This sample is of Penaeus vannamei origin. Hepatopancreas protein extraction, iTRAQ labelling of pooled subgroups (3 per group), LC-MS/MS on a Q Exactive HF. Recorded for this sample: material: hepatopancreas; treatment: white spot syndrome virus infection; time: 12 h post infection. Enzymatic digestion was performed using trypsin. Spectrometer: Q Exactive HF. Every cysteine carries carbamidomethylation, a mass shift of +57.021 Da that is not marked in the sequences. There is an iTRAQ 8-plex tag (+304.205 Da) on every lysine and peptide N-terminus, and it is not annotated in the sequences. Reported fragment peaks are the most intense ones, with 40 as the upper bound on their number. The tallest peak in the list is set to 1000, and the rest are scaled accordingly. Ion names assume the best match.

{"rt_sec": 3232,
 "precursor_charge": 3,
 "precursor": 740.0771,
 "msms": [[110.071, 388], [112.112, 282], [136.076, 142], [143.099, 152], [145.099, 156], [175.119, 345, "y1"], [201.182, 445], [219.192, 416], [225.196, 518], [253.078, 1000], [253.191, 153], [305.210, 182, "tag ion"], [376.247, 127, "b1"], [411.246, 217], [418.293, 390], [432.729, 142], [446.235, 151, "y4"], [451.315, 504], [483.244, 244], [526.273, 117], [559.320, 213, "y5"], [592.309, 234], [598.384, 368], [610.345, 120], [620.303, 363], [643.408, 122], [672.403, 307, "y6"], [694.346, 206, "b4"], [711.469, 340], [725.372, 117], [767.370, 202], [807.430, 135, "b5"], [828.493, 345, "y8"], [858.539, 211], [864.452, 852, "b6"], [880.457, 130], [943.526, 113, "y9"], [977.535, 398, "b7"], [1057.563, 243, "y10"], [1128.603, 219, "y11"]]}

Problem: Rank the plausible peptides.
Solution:
- AGTCLGILANDGVILAAER - near certain

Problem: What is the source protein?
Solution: Proteasome subunit alpha type (C7M84_016797, A0A423SM29), residues 32 to 50.